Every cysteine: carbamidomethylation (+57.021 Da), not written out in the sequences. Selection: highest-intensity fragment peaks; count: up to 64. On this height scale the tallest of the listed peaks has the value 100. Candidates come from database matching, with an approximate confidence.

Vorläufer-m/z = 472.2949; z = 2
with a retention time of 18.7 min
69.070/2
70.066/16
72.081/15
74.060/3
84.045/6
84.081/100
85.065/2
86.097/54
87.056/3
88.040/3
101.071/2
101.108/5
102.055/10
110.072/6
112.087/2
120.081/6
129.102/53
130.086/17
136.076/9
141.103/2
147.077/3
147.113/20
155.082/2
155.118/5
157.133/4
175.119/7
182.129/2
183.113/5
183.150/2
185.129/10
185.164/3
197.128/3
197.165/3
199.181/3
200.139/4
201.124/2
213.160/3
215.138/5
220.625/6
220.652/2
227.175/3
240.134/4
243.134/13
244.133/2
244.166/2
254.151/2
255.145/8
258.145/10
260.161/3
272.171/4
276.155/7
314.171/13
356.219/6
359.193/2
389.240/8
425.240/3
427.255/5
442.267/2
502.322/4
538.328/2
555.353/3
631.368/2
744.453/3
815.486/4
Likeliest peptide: KAIEILEK
Conf.: 0.60
Could also be: KALEILEK (0.20); KALELIEK (0.20)
The I/L forms fit the peaks equally well.
Measured neutral mass: 942.575 Da
Explained peaks, assuming the first: 147.113 (y1); 276.155 (y2); 389.240 (y3); 502.322 (y4); 631.368 (y5); 744.453 (y6); 815.486 (y7); 200.139 (b2); 442.267 (b4); 555.353 (b5); 129.102 (y1-H2O); 130.086 (y1-NH3); 258.145 (y2-H2O); 182.129 (b2-H2O); 183.113 (b2-NH3); 425.240 (b4-NH3); 538.328 (b5-NH3); 101.108 (a1); 314.171 (internal AIE); 356.219 (internal IEI); 427.255 (internal AIEI); 84.045 (E-H2O immonium); 84.081 (K-NH3 immonium); 86.097 (L/I immonium); 102.055 (E immonium)

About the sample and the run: This one is from Plasmodium falciparum 3D7. The proteins underwent trypsin digestion. Which instrument and fragmentation? Q Exactive HF and HCD.